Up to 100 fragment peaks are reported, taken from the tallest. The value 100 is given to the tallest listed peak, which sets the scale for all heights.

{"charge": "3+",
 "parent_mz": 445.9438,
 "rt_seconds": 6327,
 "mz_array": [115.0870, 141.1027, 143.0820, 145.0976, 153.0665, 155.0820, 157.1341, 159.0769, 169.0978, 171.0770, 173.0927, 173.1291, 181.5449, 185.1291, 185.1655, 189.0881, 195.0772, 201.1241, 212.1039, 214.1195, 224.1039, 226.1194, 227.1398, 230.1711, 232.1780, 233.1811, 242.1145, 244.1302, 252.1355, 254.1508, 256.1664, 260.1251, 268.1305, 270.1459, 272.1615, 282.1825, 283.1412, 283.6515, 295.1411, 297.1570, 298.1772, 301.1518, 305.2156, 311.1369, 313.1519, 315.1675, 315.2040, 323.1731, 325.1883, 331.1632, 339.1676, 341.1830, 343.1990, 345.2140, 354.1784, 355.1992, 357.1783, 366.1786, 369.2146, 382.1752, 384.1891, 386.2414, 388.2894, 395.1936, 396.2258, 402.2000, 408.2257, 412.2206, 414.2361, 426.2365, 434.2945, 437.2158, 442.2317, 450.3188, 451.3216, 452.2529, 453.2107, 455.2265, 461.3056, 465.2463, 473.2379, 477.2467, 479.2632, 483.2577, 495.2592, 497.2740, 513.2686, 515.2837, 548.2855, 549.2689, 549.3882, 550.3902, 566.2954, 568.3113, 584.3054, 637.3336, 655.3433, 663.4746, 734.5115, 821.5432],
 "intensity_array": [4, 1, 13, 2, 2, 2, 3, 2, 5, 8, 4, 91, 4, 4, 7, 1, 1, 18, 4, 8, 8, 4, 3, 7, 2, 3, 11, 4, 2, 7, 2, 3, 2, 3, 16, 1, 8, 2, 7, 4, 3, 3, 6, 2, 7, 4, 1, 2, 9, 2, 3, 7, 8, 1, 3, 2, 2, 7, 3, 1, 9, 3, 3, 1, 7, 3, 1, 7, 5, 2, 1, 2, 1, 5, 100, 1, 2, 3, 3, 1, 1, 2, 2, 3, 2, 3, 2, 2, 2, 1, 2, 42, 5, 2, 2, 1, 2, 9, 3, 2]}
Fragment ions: [(451.3216, "y1"), (550.3902, "y2"), (663.4746, "y3"), (734.5115, "y4"), (821.5432, "y5"), (201.1241, "b2"), (272.1615, "b3"), (343.1990, "b4"), (414.2361, "b5"), (515.2837, "b6"), (434.2945, "y1-NH3"), (254.1508, "b3-H2O"), (325.1883, "b4-H2O"), (396.2258, "b5-H2O"), (497.2740, "b6-H2O"), (584.3054, "b7-H2O"), (655.3433, "b8-H2O"), (173.1291, "a2"), (315.2040, "a4"), (386.2414, "a5"), (115.0870, "int(AA-CO)"), (143.0820, "int(AA)"), (145.0976, "int(AT-CO)"), (155.0820, "int(AT-H2O)"), (157.1341, "int(IA-CO)"), (159.0769, "int(SA)"), (171.0770, "int(TS-H2O)"), (173.0927, "int(AT)"), (185.1291, "int(IA)"), (189.0881, "int(TS)"), (214.1195, "int(AAA)"), (226.1194, "int(AAT-H2O)"), (242.1145, "int(ATS-H2O)"), (244.1302, "int(AAT)"), (256.1664, "int(IAA)"), (260.1251, "int(ATS)"), (315.1675, "int(AAAT)"), (331.1632, "int(AATS)"), (305.2156, "whole tag")]
Assignment: SIAAATSALVK(+304.21)
How sure: almost certain
Elemental formula: C53[13C]7H107N13[15N]2O18
Calculated mass: 1334.8094 Da
Share of listed intensity explained: 68%
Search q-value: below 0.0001
Precursor neutral mass: 1334.810 Da

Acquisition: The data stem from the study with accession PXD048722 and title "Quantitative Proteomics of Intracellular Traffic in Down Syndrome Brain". Species: Mus musculus. Recorded for this sample: strain: Ts65Dn x B6C3F1 offspring; material: cerebral cortex synaptic fraction; extract: Triton-insoluble synaptic fraction. Enzyme: trypsin. Measurements were performed with Orbitrap Fusion as the instrument.